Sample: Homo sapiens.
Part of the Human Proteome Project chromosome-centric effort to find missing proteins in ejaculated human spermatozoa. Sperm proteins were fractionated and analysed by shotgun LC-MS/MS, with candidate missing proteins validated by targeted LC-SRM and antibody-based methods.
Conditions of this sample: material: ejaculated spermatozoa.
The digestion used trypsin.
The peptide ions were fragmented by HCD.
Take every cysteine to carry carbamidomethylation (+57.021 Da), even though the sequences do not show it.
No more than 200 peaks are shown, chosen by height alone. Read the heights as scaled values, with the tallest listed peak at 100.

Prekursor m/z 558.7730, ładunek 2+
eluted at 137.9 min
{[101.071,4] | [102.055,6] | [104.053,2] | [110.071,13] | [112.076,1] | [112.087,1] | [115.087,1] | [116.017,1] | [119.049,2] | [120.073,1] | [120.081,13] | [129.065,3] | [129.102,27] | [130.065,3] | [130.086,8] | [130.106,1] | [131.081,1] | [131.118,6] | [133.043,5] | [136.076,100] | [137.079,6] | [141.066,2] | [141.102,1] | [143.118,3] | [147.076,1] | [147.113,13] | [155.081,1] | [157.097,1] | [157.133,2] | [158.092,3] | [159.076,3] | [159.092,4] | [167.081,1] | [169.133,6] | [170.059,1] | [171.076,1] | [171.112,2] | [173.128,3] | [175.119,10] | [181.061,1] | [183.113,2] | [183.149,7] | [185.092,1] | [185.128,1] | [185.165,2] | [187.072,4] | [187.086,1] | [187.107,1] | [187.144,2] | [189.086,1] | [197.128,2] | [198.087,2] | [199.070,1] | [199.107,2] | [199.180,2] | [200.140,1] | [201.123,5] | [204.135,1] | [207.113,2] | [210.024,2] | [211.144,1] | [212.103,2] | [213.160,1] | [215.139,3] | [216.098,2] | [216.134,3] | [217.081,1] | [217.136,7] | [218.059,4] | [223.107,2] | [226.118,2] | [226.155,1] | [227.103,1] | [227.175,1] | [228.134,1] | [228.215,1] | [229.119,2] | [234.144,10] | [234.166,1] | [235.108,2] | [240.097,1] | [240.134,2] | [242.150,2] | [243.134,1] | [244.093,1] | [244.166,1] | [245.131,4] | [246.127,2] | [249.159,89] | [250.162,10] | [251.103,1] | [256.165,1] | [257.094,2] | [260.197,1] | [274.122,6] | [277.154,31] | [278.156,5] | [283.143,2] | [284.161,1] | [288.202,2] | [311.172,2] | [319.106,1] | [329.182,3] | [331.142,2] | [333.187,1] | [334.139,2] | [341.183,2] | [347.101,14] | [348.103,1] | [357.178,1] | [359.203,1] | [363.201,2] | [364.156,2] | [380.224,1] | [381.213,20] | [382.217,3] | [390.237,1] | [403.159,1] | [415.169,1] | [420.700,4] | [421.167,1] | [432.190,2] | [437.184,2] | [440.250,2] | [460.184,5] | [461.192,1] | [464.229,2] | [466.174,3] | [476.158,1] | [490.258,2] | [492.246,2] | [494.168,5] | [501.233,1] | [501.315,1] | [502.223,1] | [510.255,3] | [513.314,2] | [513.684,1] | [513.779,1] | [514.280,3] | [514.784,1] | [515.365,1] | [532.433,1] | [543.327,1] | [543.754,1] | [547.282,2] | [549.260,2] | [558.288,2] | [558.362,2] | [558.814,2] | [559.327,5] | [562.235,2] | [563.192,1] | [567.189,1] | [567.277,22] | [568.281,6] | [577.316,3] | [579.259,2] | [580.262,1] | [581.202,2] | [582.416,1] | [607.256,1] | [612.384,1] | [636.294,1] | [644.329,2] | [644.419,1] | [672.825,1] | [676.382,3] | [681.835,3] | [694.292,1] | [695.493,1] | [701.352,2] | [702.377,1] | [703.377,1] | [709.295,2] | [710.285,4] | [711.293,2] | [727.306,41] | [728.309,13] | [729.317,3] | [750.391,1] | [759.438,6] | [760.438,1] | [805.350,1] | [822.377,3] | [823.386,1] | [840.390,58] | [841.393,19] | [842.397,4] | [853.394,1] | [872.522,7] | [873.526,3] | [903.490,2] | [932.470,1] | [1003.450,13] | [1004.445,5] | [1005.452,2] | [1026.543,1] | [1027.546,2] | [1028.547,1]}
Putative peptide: LYLCGEFSK, very strong
Chemical formula: C51H77N11O15S; Monoisotopic mass: 1115.5321 Da; Protein's organism: Homo sapiens; Neutral mass: 1115.531 Da
Fragment ions: 102.055 imm(E), 120.081 imm(F), 129.102 y1-H2O, 130.086 y1-NH3, 130.106 y1-H2O+i, 133.043 imm(C(cam)), 136.076 imm(Y), 137.079 imm(Y)+i, 147.113 y1, 159.076 int GE-CO, 187.072 int GE, 207.113 int FS-CO, 216.134 y2-H2O, 218.059 int CG, 234.144 y2, 235.108 int FS, 246.127 int LC-CO, 249.159 a2, 250.162 a2+i, 274.122 int LC, 277.154 b2, 278.156 b2+i, 331.142 int LCG, 334.139 int GEF, 347.101 int CGE, 348.103 int CGE+i, 363.201 y3-H2O, 364.156 y6(2+), 381.213 y3, 382.217 y3+i, 390.237 b3, 420.700 y7(2+), 437.184 int YLC, 460.184 int LCGE, 461.192 int LCGE+i, 492.246 y4-H2O, 494.168 int CGEF, 510.255 y4, 549.260 y5-H2O, 567.277 y5, 568.281 y5+i, 709.295 y6-H2O, 710.285 y6-NH3, 711.293 y6-NH3+i, 727.306 y6, 728.309 y6+i, 729.317 y6+2i, 822.377 y7-H2O, 823.386 y7-H2O+i, 840.390 y7, 841.393 y7+i, 842.397 y7+2i, 1003.450 y8, 1004.445 y8+i, 1005.452 y8+2i